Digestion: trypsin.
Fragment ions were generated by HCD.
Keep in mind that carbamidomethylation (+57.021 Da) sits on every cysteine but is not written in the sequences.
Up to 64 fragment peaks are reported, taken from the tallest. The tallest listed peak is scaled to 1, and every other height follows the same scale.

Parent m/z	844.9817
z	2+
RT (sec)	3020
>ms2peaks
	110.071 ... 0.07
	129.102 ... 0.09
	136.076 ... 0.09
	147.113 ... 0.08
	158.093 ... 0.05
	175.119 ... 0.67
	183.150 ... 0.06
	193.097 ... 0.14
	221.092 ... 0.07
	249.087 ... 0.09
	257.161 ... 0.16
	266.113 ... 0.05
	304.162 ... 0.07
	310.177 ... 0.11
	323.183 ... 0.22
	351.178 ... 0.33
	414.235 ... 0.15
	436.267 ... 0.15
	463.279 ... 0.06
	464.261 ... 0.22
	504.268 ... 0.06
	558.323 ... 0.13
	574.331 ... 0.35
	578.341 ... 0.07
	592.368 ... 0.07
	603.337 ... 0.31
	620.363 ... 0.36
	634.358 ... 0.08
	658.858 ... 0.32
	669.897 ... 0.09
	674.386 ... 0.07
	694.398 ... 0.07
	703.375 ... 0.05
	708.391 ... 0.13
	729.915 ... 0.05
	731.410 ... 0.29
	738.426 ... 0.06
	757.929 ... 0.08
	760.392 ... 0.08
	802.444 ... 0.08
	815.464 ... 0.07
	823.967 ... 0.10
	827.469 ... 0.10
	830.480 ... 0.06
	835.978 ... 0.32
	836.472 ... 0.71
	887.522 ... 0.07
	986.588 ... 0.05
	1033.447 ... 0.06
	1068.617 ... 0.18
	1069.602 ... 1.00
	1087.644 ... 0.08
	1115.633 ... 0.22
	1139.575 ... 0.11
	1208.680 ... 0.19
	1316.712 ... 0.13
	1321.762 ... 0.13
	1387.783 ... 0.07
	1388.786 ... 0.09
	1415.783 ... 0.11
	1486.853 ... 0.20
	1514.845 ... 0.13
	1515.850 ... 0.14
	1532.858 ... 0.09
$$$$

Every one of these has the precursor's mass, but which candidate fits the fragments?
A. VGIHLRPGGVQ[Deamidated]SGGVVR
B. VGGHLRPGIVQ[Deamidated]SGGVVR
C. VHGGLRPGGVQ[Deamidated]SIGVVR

B, sequence VGGHLRPGIVQ[Deamidated]SGGVVR.

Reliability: 99%
Peak identities: 1069.60 is y_11, 836.47 is precursor-NH3++, 175.12 is y_1, 620.36 is b_6, 574.33 is y_6, 351.18 is b_4, 658.86 is b_14++, 835.98 is precursor-H2O++, 603.34 is b_6-NH3, 464.26 is b_5, 1115.63 is b_11, 323.18 is a_4, 1486.85 is a_16, 1208.68 is y_12-NH3, 257.16 is y_2-NH3, 436.27 is a_5, 1515.85 is y_15-NH3, 1316.71 is b_14, 558.32 is b_11++, 1321.76 is y_13-NH3, 1514.85 is b_16, 708.39 is b_15++, 1415.78 is b_15, 129.10 is a_2, 1532.86 is y_15, 1388.79 is a_15 isotope, 669.90 is y_13++, 1087.64 is a_11, 802.44 is y_8, 757.93 is b_16++, 887.52 is b_9, 1387.78 is a_15, 110.07 is imm. H, 592.37 is a_6, 738.43 is y_14++, 703.38 is y_7, 729.92 is y_14-NH3++, 158.09 is y_1-NH3, 986.59 is b_10